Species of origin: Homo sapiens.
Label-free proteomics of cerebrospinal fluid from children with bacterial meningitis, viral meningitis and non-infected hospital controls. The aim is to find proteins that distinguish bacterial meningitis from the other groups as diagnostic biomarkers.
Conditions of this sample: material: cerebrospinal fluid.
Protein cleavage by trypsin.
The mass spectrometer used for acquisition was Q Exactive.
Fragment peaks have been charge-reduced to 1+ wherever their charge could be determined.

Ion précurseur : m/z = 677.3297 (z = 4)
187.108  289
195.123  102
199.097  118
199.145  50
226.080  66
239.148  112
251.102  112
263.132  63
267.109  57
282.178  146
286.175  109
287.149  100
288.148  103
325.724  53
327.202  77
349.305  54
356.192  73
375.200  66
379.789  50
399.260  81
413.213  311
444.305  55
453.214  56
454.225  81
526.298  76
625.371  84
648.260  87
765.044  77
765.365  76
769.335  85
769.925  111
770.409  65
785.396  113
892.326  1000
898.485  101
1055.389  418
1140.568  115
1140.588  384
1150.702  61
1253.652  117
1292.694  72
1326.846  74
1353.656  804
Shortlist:
- RM(diox)PC(cam)AEDYLSVVLNQLC(cam)VLHEK	70%
- another sequence or form	30%
Labelled peaks:
892.326: b7
1353.656: precursor(2+)
1055.389: b8
1140.588: y9
413.213: y3
187.108: internal SV
1253.652: y10
785.396: y6
769.925: y13(2+)
286.175: internal SVV
898.485: y7
648.260: b5
625.371: y5
399.260: internal LSVV
327.202: internal VLN
526.298: y4
356.192: internal LNQ
267.109: internal HE
199.145: internal VV